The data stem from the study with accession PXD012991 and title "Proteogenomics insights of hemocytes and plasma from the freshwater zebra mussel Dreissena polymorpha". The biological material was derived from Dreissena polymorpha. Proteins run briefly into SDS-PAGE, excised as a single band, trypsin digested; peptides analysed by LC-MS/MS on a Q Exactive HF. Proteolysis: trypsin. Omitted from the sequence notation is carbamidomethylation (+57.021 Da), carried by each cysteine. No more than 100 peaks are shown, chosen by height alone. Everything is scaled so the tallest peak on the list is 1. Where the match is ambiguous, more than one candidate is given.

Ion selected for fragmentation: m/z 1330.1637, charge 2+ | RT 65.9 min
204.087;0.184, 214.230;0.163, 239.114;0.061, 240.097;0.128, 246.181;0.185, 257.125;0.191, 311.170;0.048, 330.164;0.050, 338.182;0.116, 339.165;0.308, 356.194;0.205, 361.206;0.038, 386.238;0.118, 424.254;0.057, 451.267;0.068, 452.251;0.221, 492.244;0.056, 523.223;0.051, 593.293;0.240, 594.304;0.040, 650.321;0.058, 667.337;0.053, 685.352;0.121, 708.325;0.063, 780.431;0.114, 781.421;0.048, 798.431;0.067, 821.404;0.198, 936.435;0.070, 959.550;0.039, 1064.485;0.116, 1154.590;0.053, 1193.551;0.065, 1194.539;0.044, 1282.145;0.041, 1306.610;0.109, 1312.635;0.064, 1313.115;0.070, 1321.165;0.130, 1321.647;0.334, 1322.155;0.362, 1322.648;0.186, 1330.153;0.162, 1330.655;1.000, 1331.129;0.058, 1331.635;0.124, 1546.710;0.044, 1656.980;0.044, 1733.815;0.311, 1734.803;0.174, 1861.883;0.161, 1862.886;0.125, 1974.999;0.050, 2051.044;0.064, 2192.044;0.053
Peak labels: 246.181 [y2 +VK], 361.206 [y3 +D], 492.244 [y4 +M], 593.293 [y5 +T], 708.325 [y6 +D], 821.404 [y7 +L], 936.435 [y8 +D], 1064.485 [y9 +Q], 1193.551 [y10 +E], 1306.610 [y11 +L], 1733.815 [y15], 1861.883 [y16 +K], 1974.999 [y17 +I], 257.125 [b2 +QQ], 356.194 [b3 +V], 685.352 [b6 +ISE], 798.431 [b7 +I], 239.114 [b2-H2O], 240.097 [b2-NH3], 338.182 [b3-H2O], 339.165 [b3-NH3], 451.267 [b4-H2O], 452.251 [b4-NH3], 667.337 [b6-H2O], 780.431 [b7-H2O], 781.421 [b7-NH3], 1321.165 [p-H2O²⁺], 1321.647 [p-NH3²⁺], 330.164 [int. ISE], 1322.155 [p-NH3²⁺ isotope], 1322.648 [p-NH3²⁺ 2nd isotope], 1862.886 [y16 isotope]
Peptide matches:
1) QQVISEIKGNQQLEQDLDTMDVK - 0.99
Elemental formula: C111H187N31O42S
Calculated monoisotopic mass: 2658.3171 Da
Precursor error: -1.6 ppm
Bonds covered: 15 of 22
Protein: Ras GTPase-activating-like protein IQGAP1 (DPMN_106592, A0A9D4K591)
Protein positions: 1016-1038